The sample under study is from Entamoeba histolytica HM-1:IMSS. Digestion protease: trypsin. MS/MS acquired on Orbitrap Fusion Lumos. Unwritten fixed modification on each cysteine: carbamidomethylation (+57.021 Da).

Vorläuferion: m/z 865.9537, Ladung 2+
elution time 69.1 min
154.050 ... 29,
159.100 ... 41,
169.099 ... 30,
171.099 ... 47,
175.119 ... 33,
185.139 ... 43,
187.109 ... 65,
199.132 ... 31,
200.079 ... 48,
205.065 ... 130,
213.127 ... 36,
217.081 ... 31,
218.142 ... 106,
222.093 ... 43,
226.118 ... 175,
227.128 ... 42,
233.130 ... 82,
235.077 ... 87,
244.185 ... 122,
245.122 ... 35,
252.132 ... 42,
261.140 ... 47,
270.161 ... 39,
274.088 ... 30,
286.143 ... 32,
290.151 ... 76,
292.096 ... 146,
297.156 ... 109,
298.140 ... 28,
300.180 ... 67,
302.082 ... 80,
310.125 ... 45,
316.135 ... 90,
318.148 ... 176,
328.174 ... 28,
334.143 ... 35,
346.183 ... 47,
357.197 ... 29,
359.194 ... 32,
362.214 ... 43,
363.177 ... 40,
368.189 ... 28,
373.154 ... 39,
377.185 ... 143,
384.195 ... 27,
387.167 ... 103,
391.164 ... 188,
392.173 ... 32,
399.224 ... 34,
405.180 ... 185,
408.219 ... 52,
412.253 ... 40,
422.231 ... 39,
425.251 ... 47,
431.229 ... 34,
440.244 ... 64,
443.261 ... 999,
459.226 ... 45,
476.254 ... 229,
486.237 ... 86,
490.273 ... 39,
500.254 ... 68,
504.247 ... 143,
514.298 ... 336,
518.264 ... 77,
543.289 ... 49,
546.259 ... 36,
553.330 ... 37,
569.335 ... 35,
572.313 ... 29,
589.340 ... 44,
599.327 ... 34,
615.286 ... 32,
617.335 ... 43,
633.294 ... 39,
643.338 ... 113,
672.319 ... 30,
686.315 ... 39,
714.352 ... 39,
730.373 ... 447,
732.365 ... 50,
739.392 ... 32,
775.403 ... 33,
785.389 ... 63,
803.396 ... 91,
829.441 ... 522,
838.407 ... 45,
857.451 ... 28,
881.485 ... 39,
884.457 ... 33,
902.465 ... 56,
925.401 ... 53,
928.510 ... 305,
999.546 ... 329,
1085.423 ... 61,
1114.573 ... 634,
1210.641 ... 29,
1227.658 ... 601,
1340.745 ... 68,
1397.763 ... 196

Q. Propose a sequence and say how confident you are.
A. VSM[+15.9949]GLLDAVVSEAPQAK - 99%

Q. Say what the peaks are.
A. 443.261: y4; 514.298: y5; 643.338: y6; 730.373: y7; 829.441: y8; 928.510: y9; 999.546: y10; 1114.573: y11; 1227.658: y12; 1340.745: y13; 1397.763: y14; 187.109: b2; 334.143: b3; 391.164: b4; 504.247: b5; 617.335: b6; 732.365: b7; 803.396: b8; 902.465: b9; 425.251: y4-H2O; 1210.641: y12-NH3; 169.099: b2-H2O; 316.135: b3-H2O; 373.154: b4-H2O; 486.237: b5-H2O; 599.327: b6-H2O; 714.352: b7-H2O; 785.389: b8-H2O; 884.457: b9-H2O; 476.254: a5; 589.340: a6; 775.403: a8; 205.065: int M[+15.9949]G; 217.081: int SE; 226.118: int PQ; 235.077: int SM[+15.9949]; 292.096: int SM[+15.9949]G; 297.156: int APQ; 298.140: int EAP; 318.148: int M[+15.9949]GL; 399.224: int GLLD; 405.180: int SM[+15.9949]GL; 431.229: int M[+15.9949]GLL